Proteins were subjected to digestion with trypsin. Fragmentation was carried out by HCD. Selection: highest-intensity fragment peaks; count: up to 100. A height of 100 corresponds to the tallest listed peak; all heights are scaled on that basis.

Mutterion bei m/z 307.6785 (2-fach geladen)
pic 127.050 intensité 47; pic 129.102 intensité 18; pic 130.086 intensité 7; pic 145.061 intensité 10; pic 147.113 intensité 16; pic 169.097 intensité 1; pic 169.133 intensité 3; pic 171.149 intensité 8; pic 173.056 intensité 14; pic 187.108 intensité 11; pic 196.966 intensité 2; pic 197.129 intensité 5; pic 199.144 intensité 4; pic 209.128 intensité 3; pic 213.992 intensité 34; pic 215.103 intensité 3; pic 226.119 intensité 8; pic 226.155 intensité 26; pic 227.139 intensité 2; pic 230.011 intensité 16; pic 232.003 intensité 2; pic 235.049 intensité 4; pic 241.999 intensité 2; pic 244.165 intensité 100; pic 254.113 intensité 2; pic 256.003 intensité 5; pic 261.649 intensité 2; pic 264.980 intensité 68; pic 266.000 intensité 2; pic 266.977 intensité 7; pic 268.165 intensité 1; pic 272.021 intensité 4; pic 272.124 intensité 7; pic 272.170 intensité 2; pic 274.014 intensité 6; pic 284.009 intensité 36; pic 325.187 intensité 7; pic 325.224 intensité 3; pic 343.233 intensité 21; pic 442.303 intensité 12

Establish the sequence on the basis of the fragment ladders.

Precursor m/z 307.6785 at 2+ works out to 613.342 Da neutral mass.

We read the y series from the C-terminus, starting from water plus a proton (19.018):
y1 147.113: +128.095 = K
y2 244.165: +97.052 = P
y3 343.233: +99.068 = V
y4 442.303: +99.070 = V
The last y ion falls 172.05 short of MH+, which corresponds to possibly D + G (order not shown)

b series read N-terminus first; origin at a proton (1.007):
b2 173.056: +172.049 = possibly D + G (order not shown)
b3 272.124: +99.068 = V
Subtract the last b ion from the whole peptide (MH+, less water): 324.22 = a stretch of undetermined residues

Result: {172.049}VVPK, incomplete where a mass is shown.

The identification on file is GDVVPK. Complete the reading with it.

GD weighs 172.048, for the gap of 172.049.
The peptide's calculated mass is 613.344 Da.

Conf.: very likely
Assigned peaks: y1-H2O (129.102), y1-NH3 (130.086), a2 (145.061), y1 (147.113), b2 (173.056), y2-H2O (226.155), y2-NH3 (227.139), y2 (244.165), b3-H2O (254.113), b3 (272.124), y3-H2O (325.224), y3 (343.233), y4 (442.303)